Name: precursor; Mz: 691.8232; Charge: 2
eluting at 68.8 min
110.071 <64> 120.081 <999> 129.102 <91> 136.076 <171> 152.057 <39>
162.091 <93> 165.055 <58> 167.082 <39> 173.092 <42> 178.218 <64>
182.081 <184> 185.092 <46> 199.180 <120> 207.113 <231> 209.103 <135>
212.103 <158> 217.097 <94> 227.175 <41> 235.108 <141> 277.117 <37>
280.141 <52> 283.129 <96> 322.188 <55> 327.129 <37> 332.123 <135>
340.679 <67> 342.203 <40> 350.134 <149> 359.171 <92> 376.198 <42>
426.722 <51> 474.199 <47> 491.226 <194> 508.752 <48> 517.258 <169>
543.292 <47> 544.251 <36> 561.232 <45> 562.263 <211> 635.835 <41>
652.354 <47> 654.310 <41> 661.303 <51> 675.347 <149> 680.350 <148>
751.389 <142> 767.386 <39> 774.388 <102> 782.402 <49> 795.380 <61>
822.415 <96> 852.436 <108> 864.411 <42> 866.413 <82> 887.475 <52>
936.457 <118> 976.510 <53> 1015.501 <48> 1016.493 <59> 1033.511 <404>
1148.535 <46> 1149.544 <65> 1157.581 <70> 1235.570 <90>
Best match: FSDPNFLAHATY
Probability correct: 99%
Calculated monoisotopic mass: 1381.6303 Da
Matched intensity: 71%
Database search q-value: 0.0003
Species: Homo sapiens
Measured neutral mass: 1381.632 Da
Fragment assignments: 182.081 is y1, 283.129 is y2, 491.226 is y4, 562.263 is y5, 675.347 is y6, 822.415 is y7, 936.457 is y8, 1033.511 is y9, 517.258 is y9++, 1148.535 is y10, 1235.570 is y11, 235.108 is b2, 350.134 is b3, 561.232 is b5, 544.251 is y5-H2O, 1015.501 is y9-H2O, 1016.493 is y9-NH3, 217.097 is b2-H2O, 332.123 is b3-H2O, 207.113 is a2, 173.092 is int(AT), 209.103 is int(AH), 212.103 is int(PN), 280.141 is int(AHA), 322.188 is int(LAH), 327.129 is int(DPN), 359.171 is int(PNF), 474.199 is int(DPNF), 543.292 is int(PNFLA), 680.350 is int(PNFLAH), 110.071 is H immonium, 120.081 is F immonium, 136.076 is Y immonium

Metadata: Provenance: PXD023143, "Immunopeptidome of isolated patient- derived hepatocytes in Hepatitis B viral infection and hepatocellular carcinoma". The sample material stems from Homo sapiens. Sample details: extract: HLA-I bound peptides (immunoprecipitation). Digestion enzyme: none used. MS2 spectra: HCD, acquired on Orbitrap Fusion Lumos.